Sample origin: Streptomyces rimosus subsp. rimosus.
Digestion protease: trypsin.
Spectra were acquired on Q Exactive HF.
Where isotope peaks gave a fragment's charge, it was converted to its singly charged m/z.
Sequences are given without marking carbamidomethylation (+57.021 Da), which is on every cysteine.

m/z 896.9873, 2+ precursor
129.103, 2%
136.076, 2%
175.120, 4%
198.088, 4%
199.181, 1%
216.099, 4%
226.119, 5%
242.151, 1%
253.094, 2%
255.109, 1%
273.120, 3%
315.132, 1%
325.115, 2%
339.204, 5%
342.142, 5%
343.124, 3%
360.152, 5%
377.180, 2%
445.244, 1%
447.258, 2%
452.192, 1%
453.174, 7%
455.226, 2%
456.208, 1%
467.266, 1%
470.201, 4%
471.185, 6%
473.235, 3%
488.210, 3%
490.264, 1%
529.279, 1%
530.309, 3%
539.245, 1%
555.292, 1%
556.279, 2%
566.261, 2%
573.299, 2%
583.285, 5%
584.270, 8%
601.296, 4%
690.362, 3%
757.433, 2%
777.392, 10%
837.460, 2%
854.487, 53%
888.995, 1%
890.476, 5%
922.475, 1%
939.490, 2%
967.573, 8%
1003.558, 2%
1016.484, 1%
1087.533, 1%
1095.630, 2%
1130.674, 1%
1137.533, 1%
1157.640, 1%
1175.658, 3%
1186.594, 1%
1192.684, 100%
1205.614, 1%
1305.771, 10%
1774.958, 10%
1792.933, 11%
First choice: QSGSQLPQLPGGLGGLQR [99%]
Monoisotopic mass: 1791.9591 Da
Mass error: +0.5 ppm
Share of listed intensity explained: 74%
Cleavages seen: 11 of 17
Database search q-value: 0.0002
Protein: Ser or Arg-related nuclear matrix protein (SRIMR7_12400, A0ABY3YZN4)
Residues: 240-257
Protein's organism: Streptomyces rimosus
Neutral mass: 1791.960 Da
Peaks accounted for:
175.120 y1
530.309 y5
757.433 y8
854.487 y9
967.573 y10
1095.630 y11
1192.684 y12
1305.771 y13
216.099 b2
273.120 b3
360.152 b4
488.210 b5
601.296 b6
939.490 b9
837.460 y9-NH3
1175.658 y12-NH3
198.088 b2-H2O
255.109 b3-H2O
342.142 b4-H2O
343.124 b4-NH3
470.201 b5-H2O
471.185 b5-NH3
583.285 b6-H2O
584.270 b6-NH3
573.299 a6
226.119 PQ internal
242.151 QL internal
339.204 QLP internal
467.266 QLPQ internal